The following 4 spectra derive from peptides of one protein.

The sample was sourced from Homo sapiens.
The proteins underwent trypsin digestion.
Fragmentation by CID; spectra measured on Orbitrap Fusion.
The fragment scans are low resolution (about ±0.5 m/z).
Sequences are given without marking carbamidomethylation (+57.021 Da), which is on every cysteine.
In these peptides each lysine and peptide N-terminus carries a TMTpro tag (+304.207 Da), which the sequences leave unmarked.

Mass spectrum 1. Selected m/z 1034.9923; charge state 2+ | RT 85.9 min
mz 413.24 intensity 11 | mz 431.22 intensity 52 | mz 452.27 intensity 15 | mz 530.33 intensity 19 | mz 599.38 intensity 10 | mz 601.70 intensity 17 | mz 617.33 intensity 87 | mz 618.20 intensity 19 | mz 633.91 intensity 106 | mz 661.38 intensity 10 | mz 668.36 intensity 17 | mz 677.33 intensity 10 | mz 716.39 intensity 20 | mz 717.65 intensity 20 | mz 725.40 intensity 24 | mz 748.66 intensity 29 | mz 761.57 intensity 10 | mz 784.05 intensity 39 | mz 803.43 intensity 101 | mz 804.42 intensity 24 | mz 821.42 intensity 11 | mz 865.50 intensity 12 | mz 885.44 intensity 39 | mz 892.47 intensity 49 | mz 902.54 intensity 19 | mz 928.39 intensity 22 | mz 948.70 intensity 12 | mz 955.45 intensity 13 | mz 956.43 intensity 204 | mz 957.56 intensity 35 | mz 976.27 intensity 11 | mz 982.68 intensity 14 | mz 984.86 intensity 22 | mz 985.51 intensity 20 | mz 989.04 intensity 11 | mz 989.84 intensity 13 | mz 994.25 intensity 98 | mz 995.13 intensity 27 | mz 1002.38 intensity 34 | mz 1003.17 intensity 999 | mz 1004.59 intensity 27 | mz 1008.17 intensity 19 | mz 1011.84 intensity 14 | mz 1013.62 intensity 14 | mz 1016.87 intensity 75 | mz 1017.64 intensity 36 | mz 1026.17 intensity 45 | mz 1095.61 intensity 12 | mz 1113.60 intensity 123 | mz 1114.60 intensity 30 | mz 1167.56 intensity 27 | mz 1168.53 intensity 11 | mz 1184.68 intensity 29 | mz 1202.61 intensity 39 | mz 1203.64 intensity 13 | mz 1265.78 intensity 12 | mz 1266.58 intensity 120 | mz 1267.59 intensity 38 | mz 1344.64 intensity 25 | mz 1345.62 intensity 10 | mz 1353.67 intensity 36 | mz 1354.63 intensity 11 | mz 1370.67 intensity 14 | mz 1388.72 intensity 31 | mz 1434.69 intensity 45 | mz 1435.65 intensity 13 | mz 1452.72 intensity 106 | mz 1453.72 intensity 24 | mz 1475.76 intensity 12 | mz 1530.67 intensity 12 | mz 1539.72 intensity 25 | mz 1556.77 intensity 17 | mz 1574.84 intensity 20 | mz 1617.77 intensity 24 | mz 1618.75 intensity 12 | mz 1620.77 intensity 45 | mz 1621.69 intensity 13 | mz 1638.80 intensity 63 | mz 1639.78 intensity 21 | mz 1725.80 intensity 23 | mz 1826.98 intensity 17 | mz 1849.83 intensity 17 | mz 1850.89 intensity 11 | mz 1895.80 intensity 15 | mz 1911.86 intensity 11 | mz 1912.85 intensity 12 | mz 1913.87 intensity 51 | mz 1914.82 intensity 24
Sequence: M[Oxidation]SGECAPNVSVSVSTSH
Match confidence: very high
Competing matches: none in contention
Assignments: 431.22 y4, 530.33 y5, 617.33 y6, 618.20 y6 13C, 716.39 y7, 725.40 b4, 803.43 y8, 804.42 y8 13C, 885.44 b5, 928.39 a6, 956.43 b6, 957.56 b6 13C, 1026.17 precursor-H2O²⁺, 1113.60 y11, 1114.60 y11 13C, 1184.68 y12, 1266.58 b9, 1267.59 b9 13C, 1344.64 y13, 1345.62 y13 13C, 1353.67 b10, 1354.63 b10 13C, 1434.69 b11-H2O, 1452.72 b11, 1453.72 b11 13C, 1539.72 b12, 1617.77 y16, 1618.75 y16 13C, 1620.77 b13-H2O, 1638.80 b13, 1639.78 b13 13C, 1725.80 b14, 1913.87 b16, 1914.82 b16 13C

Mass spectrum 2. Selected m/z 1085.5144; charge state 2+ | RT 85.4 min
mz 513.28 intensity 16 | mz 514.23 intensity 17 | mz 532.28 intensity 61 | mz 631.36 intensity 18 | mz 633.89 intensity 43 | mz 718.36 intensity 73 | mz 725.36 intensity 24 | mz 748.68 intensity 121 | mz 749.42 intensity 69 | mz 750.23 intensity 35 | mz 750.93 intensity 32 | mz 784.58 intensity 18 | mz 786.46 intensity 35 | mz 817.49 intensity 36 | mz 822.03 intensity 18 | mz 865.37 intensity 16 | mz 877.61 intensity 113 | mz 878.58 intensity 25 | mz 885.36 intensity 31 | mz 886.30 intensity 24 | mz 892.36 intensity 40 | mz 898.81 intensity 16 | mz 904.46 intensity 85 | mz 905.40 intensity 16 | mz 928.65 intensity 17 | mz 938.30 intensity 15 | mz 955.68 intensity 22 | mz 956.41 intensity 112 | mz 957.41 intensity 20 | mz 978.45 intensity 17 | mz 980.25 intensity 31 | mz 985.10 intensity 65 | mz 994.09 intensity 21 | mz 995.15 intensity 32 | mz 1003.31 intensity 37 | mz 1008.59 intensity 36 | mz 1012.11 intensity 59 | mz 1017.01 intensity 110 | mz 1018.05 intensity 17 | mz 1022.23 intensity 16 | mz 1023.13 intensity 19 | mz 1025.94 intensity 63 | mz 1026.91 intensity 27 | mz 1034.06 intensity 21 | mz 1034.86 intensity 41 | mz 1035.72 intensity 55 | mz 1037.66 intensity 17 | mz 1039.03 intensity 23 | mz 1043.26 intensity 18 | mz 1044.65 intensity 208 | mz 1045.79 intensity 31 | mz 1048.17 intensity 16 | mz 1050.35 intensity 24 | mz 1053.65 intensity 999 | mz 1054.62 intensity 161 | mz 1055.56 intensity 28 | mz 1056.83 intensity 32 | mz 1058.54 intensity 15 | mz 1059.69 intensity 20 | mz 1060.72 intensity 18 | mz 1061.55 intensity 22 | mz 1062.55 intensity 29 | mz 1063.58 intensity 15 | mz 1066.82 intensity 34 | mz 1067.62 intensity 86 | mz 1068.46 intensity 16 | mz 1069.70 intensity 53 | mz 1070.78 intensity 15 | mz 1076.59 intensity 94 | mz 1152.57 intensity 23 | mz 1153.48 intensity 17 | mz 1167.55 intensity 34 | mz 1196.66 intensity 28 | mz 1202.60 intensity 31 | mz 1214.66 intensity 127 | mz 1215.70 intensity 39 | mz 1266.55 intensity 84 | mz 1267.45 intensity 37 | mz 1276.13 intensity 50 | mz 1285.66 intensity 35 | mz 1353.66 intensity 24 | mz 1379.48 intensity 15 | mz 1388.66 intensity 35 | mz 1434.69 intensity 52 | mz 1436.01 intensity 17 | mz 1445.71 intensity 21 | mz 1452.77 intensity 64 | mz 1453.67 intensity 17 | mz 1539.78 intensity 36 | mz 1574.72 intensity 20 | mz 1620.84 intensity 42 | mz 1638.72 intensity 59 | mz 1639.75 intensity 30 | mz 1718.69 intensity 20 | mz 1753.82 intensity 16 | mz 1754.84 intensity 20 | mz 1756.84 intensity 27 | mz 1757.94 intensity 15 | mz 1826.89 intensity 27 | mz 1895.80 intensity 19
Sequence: M[Oxidation]SGECAPNVSVSVSTSHT
Match confidence: very high
Competing matches: none in contention
Assignments: 532.28 y5, 631.36 y6, 718.36 y7, 725.36 b4, 817.49 y8, 885.36 b5, 904.46 y9, 905.40 y9 13C, 956.41 b6, 957.41 b6 13C, 1017.01 b17-H2O²⁺, 1053.65 b7, 1054.62 b7 13C, 1076.59 precursor-H2O²⁺, 1167.55 b8, 1196.66 y12-H2O, 1214.66 y12, 1215.70 y12 13C, 1266.55 b9, 1267.45 b9 13C, 1285.66 y13, 1353.66 b10, 1434.69 b11-H2O, 1445.71 y14, 1452.77 b11, 1453.67 b11 13C, 1539.78 b12, 1574.72 y15, 1620.84 b13-H2O, 1638.72 b13, 1639.75 b13 13C, 1826.89 b15

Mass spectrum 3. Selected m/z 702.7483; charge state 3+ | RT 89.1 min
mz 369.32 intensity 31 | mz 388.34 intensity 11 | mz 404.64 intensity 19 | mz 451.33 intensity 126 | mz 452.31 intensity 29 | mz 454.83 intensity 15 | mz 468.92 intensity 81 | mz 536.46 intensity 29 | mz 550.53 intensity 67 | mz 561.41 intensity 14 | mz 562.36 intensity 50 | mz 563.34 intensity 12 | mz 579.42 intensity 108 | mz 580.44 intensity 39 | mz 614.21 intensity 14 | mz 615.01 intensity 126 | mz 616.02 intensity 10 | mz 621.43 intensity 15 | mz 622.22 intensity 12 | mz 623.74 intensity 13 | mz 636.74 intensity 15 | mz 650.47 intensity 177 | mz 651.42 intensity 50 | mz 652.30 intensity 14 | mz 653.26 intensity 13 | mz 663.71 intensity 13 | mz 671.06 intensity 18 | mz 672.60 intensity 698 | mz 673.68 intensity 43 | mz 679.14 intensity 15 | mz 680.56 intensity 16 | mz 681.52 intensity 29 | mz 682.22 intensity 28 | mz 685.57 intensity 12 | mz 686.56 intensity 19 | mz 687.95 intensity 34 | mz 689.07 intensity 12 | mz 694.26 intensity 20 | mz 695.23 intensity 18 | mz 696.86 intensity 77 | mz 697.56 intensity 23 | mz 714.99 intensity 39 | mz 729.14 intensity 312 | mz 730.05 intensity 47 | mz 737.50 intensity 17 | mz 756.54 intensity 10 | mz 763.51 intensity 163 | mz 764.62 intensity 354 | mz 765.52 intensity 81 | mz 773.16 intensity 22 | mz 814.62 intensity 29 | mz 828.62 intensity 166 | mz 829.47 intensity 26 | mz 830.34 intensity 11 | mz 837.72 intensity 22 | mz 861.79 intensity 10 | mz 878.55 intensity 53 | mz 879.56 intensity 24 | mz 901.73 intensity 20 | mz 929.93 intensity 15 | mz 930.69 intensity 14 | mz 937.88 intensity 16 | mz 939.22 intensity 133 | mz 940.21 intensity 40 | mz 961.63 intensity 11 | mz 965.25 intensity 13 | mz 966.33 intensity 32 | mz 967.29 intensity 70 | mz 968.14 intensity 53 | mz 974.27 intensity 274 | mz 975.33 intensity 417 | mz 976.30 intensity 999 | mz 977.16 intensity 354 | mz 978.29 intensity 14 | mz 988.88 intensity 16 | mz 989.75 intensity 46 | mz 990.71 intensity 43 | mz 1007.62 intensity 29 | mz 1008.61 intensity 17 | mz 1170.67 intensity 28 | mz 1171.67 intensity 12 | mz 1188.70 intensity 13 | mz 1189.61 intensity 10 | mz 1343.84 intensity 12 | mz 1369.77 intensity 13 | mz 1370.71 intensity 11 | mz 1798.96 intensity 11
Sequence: KAQYEDIAQK
Match confidence: very high
Competing matches: none in contention
Assignments: 369.32 b1²⁺, 451.33 y1, 452.31 y1 13C, 468.92 b3²⁺, 550.53 b4²⁺, 562.36 y2-NH3, 563.34 y2-NH3 13C, 579.42 y2, 580.44 y2 13C, 615.01 b5²⁺, 650.47 y3, 651.42 y3 13C, 672.60 b6²⁺, 696.86 precursor-H2O³⁺, 729.14 b7²⁺, 763.51 y4, 764.62 b8²⁺, 828.62 b9²⁺, 878.55 y5, 879.56 y5 13C, 1007.62 y6, 1008.61 y6 13C, 1170.67 y7, 1171.67 y7 13C, 1369.77 y9, 1370.71 y9 13C

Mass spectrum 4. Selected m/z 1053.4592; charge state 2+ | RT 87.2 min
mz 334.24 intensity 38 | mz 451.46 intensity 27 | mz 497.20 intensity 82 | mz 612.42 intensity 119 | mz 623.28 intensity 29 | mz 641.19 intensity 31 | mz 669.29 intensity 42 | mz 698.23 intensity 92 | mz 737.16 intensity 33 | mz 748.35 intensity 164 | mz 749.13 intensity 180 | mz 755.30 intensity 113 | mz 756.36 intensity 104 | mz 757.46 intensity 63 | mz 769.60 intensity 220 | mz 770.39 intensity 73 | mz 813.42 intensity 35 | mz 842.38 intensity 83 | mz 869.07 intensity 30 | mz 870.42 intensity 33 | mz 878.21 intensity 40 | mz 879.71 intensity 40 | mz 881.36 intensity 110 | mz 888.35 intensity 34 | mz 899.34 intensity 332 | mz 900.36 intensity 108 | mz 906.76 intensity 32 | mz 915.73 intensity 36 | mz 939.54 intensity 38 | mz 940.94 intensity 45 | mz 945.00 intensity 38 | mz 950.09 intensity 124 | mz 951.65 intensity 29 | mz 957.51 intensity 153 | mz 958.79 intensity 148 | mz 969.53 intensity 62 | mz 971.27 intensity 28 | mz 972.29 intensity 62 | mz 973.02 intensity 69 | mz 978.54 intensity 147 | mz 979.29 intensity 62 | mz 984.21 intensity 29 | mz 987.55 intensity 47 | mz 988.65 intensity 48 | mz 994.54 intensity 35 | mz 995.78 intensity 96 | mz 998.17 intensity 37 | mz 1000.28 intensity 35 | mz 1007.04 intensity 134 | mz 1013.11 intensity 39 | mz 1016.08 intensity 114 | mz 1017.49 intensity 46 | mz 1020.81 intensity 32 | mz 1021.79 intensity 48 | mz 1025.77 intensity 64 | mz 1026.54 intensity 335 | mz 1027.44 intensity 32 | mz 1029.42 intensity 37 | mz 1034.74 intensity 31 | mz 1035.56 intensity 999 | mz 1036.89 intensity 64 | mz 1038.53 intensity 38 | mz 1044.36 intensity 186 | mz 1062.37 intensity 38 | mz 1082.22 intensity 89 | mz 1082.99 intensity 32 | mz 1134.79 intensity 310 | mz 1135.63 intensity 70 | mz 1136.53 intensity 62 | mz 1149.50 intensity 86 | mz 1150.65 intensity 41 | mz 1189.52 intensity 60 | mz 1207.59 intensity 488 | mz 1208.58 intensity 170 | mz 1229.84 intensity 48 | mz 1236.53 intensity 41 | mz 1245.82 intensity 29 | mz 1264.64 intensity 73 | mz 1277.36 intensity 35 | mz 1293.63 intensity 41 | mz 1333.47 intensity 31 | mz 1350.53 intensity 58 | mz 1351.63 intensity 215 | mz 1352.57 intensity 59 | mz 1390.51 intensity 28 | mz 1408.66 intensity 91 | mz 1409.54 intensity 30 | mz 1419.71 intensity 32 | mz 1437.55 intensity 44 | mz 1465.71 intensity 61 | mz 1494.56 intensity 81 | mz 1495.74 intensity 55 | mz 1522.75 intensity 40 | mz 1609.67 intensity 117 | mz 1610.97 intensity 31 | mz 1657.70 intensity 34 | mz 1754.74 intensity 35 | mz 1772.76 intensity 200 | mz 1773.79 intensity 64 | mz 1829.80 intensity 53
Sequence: GSYGSGGSSYGSGGGSYGSGGG
Match confidence: very high
Competing matches: none in contention
Assignments: 497.20 y6, 612.42 b3, 623.28 y8-H2O, 641.19 y8, 669.29 b4, 698.23 y9, 755.30 y10, 756.36 b5, 757.46 b5 13C, 813.42 b6, 842.38 y11, 870.42 b7, 881.36 y12-H2O, 899.34 y12, 900.36 y12 13C, 939.54 b8-H2O, 957.51 b8, 1026.54 b9-H2O, 1062.37 y13, 1149.50 y14, 1150.65 y14 13C, 1189.52 b10-H2O, 1207.59 b10, 1208.58 b10 13C, 1236.53 y15, 1264.64 b11, 1293.63 y16, 1350.53 y17, 1351.63 b12, 1352.57 b12 13C, 1408.66 b13, 1409.54 b13 13C, 1437.55 y18, 1465.71 b14, 1494.56 y19, 1495.74 y19 13C, 1522.75 b15, 1609.67 b16, 1657.70 y20, 1754.74 b17-H2O, 1772.76 b17, 1773.79 b17 13C, 1829.80 b18

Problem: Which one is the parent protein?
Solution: Keratin, type II cytoskeletal 1 (KRT1, P04264).

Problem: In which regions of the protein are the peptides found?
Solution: KAQYEDIAQK (355-364), MSGECAPNVSVSVSTSH (493-509), MSGECAPNVSVSVSTSHT (493-510), GSYGSGGSSYGSGGGSYGSGGG (550-571).

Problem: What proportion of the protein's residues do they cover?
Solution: Coverage 8% (50/644 residues).